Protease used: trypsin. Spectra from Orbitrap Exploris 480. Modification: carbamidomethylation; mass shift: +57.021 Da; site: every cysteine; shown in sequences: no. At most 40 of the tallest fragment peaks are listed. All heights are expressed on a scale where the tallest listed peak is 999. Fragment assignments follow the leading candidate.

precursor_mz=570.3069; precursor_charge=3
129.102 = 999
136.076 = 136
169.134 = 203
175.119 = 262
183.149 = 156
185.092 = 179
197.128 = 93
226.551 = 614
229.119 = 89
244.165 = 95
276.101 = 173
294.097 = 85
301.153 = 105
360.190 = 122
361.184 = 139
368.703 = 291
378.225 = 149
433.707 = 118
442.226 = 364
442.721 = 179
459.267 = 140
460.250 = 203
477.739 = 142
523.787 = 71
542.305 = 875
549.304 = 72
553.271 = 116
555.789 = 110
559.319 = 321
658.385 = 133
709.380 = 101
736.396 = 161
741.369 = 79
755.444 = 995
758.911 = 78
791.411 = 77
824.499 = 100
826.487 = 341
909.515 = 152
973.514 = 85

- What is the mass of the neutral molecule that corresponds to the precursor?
  1707.899 Da, where the mass equals 3 times (m/z − 1.00728).

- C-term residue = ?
  Arginine, written R.

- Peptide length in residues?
  15 residues long.

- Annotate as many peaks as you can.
  169.134 int(PV-CO); 175.119 y1; 197.128 int(PV); 229.119 int(VE); 360.190 b6-NH3++; 361.184 y3; 368.703 b6++; 378.225 y7++; 433.707 b7-NH3++; 442.226 b7++; 460.250 y4; 477.739 b8++; 523.787 y10-CH4SO++; 555.789 y10++; 559.319 y5; 658.385 y6; 709.380 y13-CH4SO++; 736.396 b6; 741.369 y13++; 755.444 y7; 826.487 y8; 909.515 y9-CH4SO; 973.514 y9

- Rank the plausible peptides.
  #1 KVEIEHM(ox)APVVVGER 99%

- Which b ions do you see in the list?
  b6, b7 and b8.

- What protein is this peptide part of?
  Thioesterase (Ferpe_0401, H9UAJ8), residues 67 to 81.

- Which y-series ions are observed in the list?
  y1, y3, y4, y5, y6, y7, y8, y9, y10 and y13.